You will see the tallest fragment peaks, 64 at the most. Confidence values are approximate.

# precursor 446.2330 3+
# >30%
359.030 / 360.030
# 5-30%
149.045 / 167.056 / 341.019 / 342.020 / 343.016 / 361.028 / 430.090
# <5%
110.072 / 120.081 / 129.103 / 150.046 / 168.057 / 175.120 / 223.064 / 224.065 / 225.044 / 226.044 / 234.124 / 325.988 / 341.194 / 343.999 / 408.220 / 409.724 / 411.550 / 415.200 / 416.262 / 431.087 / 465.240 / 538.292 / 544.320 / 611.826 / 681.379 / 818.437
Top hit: NFKEHHQLQR (confidence 90%)
Mods: none; Formula: C58H89N21O16; Monoisotopic mass: 1335.6796 Da; Mass error: -1.8 ppm; Share of listed intensity explained: 13%; Organism: Homo sapiens; Measured neutral mass: 1335.677 Da; Order not shown by the fragments: K3-E4, L8-Q9
Peak labels: {"538.292": "y8^2", "544.320": "y4", "681.379": "y5", "341.194": "y5^2", "120.081": "imm F", "409.724": "y6^2", "234.124": "a2", "110.072": "imm H", "416.262": "y3", "818.437": "y6", "611.826": "y9^2", "175.120": "y1", "465.240": "y7-H2O^2", "408.220": "y9^3"}

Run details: The material is from Homo sapiens. Experimental condition: strain: HepG2; material: cell lysate; extract: biotinylated RNA probe streptavidin pull-down; fraction: gel band 08. The digestion used trypsin. The experiment used Orbitrap Fusion Lumos as its mass spectrometer.